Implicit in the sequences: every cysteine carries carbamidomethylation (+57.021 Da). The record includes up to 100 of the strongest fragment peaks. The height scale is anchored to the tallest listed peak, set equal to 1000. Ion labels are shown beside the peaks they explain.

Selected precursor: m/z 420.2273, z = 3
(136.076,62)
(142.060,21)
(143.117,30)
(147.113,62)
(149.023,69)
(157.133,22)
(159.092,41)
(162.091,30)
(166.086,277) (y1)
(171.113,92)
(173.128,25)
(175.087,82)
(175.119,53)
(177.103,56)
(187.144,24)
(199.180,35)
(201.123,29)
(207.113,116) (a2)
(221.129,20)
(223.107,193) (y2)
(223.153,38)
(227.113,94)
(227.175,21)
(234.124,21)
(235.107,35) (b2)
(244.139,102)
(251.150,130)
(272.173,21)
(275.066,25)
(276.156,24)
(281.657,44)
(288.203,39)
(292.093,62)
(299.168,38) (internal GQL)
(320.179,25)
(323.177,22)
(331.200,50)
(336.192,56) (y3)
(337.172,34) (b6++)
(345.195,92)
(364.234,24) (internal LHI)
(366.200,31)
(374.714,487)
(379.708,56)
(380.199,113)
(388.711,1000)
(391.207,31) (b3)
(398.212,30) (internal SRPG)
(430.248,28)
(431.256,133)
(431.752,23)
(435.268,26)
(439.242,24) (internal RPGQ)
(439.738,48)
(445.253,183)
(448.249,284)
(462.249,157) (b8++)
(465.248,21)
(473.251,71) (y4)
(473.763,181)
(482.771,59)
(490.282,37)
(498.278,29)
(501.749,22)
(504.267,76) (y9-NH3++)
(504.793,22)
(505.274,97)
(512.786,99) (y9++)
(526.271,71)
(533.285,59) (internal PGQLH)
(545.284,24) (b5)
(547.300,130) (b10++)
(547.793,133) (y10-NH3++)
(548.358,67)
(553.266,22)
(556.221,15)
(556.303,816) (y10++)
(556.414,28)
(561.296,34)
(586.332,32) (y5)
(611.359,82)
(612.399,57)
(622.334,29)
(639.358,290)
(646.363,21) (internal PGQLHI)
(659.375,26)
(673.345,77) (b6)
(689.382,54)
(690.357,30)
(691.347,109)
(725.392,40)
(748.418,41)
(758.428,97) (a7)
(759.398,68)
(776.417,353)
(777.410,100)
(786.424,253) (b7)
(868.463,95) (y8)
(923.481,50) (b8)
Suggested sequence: FSRPGQLHIGF
Assignment confidence: 99%
Molecular formula: C59H87N17O14
Theoretical neutral mass: 1257.6618 Da
Share of listed intensity explained: 34%
Source protein: Ubiquitin-like modifier-activating enzyme 1 (Uba1, G3IBG3)
Specificity: one end was not made by the enzyme
Residues whose order the peaks leave open: P4-G5

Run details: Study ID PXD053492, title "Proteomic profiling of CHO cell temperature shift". The sample derives from Cricetulus griseus. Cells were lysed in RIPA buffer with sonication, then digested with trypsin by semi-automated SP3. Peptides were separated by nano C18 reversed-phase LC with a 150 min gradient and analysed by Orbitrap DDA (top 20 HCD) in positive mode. Digestion: trypsin. Instrument: Orbitrap Eclipse; fragmentation: HCD.